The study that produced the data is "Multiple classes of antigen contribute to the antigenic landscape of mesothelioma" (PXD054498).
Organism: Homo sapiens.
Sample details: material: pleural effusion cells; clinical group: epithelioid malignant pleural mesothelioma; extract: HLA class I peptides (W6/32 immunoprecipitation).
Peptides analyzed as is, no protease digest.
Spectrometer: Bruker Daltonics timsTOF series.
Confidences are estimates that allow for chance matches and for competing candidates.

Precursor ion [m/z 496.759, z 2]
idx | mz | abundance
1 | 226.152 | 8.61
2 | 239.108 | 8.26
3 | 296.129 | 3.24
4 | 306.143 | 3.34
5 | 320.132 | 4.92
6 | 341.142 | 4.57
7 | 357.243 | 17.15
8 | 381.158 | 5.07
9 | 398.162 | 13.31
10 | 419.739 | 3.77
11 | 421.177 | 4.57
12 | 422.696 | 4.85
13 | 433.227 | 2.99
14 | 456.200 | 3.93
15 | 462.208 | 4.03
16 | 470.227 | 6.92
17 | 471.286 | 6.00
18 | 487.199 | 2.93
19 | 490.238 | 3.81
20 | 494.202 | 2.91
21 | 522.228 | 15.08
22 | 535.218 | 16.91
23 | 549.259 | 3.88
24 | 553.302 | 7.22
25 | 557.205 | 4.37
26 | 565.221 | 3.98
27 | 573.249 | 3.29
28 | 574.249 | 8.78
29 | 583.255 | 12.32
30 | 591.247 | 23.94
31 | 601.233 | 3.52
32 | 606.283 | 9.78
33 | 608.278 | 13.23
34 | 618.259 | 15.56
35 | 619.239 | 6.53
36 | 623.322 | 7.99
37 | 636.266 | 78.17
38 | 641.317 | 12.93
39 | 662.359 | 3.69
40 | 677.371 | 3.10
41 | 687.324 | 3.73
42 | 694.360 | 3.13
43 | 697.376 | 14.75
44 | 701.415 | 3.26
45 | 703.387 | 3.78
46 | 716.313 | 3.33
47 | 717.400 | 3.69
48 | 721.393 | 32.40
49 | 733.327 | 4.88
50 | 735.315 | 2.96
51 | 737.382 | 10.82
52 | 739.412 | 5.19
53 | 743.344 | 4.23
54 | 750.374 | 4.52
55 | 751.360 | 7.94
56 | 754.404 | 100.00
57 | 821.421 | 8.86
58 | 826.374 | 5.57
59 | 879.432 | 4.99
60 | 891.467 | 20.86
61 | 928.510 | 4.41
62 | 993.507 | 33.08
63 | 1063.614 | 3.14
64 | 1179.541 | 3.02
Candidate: THGPENPKL (prob. 0.99)
PTMs: none; Elemental formula: C43H69N13O14; Monoisotopic mass: 991.5087 Da; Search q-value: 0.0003; Protein: ATP-dependent RNA helicase DHX58 (DHX58, Q96C10); Species: Homo sapiens
Peaks accounted for: 226.152 internal PK; 239.108 b2; 296.129 b3; 341.142 internal PEN; 357.243 y3; 398.162 internal GPEN; 421.177 internal HGPE; 422.696 b8-NH3^2+; 471.286 y4; 522.228 b5; 608.278 a6; 618.259 b6-H2O; 619.239 b6-NH3; 636.266 b6; 697.376 y6; 716.313 b7-NH3; 733.327 b7; 737.382 y7-NH3; 754.404 y7; 891.467 y8